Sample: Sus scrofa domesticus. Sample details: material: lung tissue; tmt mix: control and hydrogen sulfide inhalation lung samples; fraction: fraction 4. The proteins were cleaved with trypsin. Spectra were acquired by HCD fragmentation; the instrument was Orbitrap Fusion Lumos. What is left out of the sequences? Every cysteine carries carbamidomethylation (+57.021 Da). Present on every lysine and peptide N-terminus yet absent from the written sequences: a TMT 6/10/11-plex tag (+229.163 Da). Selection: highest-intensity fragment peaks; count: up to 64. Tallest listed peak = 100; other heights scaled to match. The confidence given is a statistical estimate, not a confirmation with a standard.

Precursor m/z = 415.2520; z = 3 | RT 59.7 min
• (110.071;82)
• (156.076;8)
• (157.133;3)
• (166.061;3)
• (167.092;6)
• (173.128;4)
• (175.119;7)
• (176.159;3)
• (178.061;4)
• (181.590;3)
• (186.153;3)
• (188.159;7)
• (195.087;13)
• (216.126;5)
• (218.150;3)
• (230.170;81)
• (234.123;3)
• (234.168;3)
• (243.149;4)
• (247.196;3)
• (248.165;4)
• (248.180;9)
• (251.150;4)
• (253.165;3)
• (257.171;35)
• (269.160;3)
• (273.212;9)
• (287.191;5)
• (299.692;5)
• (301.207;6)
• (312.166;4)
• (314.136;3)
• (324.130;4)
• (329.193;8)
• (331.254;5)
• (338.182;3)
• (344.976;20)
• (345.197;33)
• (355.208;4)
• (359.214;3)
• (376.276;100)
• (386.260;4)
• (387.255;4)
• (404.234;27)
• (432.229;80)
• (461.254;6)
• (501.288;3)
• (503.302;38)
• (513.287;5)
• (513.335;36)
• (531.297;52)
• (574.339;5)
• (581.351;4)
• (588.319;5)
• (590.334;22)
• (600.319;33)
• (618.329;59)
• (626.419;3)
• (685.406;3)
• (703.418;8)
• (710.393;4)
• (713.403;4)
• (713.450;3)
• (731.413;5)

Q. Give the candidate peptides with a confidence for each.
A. DSVSLHK
Estimated probability: 0.99

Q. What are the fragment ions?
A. {"H immonium": 110.071, "cleaved tag": 230.170, "internal LH": 251.150, "y2^2+": 257.171, "internal SLH": 338.182, "b1": 345.197, "y1": 376.276, "a2": 404.234, "b2": 432.229, "a3": 503.302, "b3-18": 513.287, "y2": 513.335, "b3": 531.297, "a4": 590.334, "b4-18": 600.319, "b4": 618.329, "y3": 626.419, "a5": 703.418, "b5-18": 713.403, "y4": 713.450, "b5": 731.413}

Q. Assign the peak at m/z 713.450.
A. m/z 713.450: y4, the last 4 residues (SLHK), charge 1+.

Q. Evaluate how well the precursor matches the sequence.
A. The mass error is +0.3 ppm, as the calculated m/z is 415.2519.